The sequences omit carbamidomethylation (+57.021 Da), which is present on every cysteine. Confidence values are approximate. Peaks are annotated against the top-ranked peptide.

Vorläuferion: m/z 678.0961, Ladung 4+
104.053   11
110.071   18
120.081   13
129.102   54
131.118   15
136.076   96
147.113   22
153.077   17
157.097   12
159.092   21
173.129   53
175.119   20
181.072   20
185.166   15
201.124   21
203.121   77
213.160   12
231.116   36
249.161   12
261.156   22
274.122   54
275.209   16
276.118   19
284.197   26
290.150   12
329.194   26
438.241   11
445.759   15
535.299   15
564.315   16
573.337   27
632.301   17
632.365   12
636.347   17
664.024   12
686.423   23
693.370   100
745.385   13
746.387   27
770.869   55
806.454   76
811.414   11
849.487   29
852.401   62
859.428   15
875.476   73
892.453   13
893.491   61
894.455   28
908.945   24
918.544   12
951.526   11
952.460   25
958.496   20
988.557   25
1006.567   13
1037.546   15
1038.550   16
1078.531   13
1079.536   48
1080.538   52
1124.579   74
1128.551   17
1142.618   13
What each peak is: 147.113 -> y(1)+ +K; 275.209 -> y(2)+ +K; 632.365 -> y(5)+ +EEV; 1128.551 -> y(9)+; 770.869 -> y(13)++; 852.401 -> y(14)++ +Y; 908.945 -> y(15)++ +L; 952.460 -> y(16)++ +S; 157.097 -> b(1)+ +(carb)-L; 535.299 -> b(4)+ +LHQ; 636.347 -> b(5)+ +T; 693.370 -> b(6)+ +G; 806.454 -> b(7)+ +L; 893.491 -> b(8)+ +S; 1006.567 -> b(9)+ +L; 875.476 -> b(8)-H2O+; 438.241 -> b(8)-H2O++; 988.557 -> b(9)-H2O+; 129.102 -> a(1)+; 173.129 -> LS-CO internal; 201.124 -> LS internal; 276.118 -> STS internal; 110.071 -> imm(H); 120.081 -> imm(F); 136.076 -> imm(Y)
Peptide candidates: {"(carb)-LLHQTGLSLYSTSHGFYEEEVKK": "99%"}
Modifications: carbamylation on the N-terminus; Formula: C122H185N31O39; Precursor error: +3.9 ppm; Intensity explained: 50%; Bonds covered: 12 of 22; Protein match: Ethylmalonyl-CoA decarboxylase (ECHDC1, Q9NTX5); Taxon: Homo sapiens; Order not fixed by the main ion series: L2-Q4, S11-H14, G15-E18, E19-V21

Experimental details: Organism of origin: Homo sapiens. Experimental condition: clinical group: histologically normal; time: adult; material: CD4+ T cells; extract: basic reversed-phase peptide fractionation; method: basic reversed-phase fractionation, LTQ Orbitrap Velos; fraction: 01. Digestion enzyme: trypsin. Fragmentation | HCD.